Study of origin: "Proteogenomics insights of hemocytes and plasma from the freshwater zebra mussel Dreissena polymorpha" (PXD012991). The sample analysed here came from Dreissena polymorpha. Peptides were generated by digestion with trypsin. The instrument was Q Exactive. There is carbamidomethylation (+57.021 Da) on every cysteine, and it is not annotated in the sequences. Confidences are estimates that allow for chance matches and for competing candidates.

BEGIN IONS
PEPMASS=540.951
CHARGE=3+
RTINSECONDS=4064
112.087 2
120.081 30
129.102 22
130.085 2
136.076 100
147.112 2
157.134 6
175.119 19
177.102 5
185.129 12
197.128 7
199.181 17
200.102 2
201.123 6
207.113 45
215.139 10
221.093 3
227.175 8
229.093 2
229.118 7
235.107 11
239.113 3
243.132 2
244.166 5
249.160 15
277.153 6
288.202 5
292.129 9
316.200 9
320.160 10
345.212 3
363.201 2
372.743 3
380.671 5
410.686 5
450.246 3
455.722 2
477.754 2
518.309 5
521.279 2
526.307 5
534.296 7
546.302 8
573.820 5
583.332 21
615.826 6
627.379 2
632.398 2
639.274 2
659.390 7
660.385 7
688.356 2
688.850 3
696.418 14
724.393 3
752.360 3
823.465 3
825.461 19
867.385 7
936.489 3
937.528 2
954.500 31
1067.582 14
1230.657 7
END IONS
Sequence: AYGVYLEELGHTLR (almost certain)
Mods: none | Formula: C74H113N19O22 | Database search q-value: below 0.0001 | Source protein: Thioredoxin peroxidase (DPMN_052952, A0A9D4CM38) | Neutral mass: 1619.831 Da | Order not fixed by the main ion series: A1-Y2, H11-T12
Peak labels: 136.08 imm. Y; 207.11 a2; 954.50 y8; 583.33 y5; 175.12 y1; 825.46 y7; 249.16 int(YL-CO); 1067.58 y9; 696.42 y6; 235.11 b2; 320.16 int(YGV); 215.14 int(TL); 292.13 b3; 197.13 int(TL-H2O); 534.30 y9 2+; 1230.66 y10; 277.15 int(YL); 615.83 y10 2+; 526.31 y4; 288.20 y2; 239.11 int(HT); 936.49 y8-H2O; 221.09 int(YG); 243.13 int(LE); 112.09 imm. R-NH3; 477.75 y8 2+